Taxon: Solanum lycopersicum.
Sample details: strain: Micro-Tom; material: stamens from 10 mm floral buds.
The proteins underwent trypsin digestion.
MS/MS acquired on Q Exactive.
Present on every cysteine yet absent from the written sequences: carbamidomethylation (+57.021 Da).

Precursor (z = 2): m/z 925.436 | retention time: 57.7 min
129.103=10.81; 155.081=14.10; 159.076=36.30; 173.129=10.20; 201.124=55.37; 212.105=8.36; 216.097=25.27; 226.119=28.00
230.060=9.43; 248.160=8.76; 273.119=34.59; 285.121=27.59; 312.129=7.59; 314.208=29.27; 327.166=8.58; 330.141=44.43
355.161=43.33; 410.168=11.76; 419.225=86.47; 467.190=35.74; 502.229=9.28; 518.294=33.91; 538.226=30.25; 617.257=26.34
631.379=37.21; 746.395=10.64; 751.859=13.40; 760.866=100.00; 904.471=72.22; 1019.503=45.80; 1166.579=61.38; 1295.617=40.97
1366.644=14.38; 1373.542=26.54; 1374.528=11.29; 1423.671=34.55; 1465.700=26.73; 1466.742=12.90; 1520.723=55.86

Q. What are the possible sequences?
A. TGGNPGAEFDGTDLVGNTK (firm)

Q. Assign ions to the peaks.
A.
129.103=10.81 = y1-H2O+; 155.081=14.10 = internal PG; 159.076=36.30 = b2+; 173.129=10.20 = unknown; 201.124=55.37 = unknown; 212.105=8.36 = internal NP; 216.097=25.27 = b3+; 226.119=28.00 = internal PGA
230.060=9.43 = unknown; 248.160=8.76 = y2+; 273.119=34.59 = internal GNT; 285.121=27.59 = unknown; 312.129=7.59 = b4-H2O+; 314.208=29.27 = unknown; 327.166=8.58 = unknown; 330.141=44.43 = b4+
355.161=43.33 = internal PGAE; 410.168=11.76 = b5-NH3+; 419.225=86.47 = y4+; 467.190=35.74 = b6-NH3+; 502.229=9.28 = internal PGAEF; 518.294=33.91 = y5+; 538.226=30.25 = b7-NH3+; 617.257=26.34 = internal PGAEFD
631.379=37.21 = y6+; 746.395=10.64 = y7+; 751.859=13.40 = y15-H2O++; 760.866=100.00 = y15++; 904.471=72.22 = y9+; 1019.503=45.80 = y10+; 1166.579=61.38 = y11+; 1295.617=40.97 = y12+
1366.644=14.38 = y13+; 1373.542=26.54 = unknown; 1374.528=11.29 = unknown; 1423.671=34.55 = y14+; 1465.700=26.73 = unknown; 1466.742=12.90 = unknown; 1520.723=55.86 = y15+

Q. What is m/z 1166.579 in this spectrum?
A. The peak at m/z 1166.579 comes from y11+, that is, the last 11 residues (FDGTDLVGNTK), charge 1+.

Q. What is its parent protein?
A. SEC1 family transport protein SLY1 (LOC101254952, A0A3Q7EUK6), residues 330 to 348.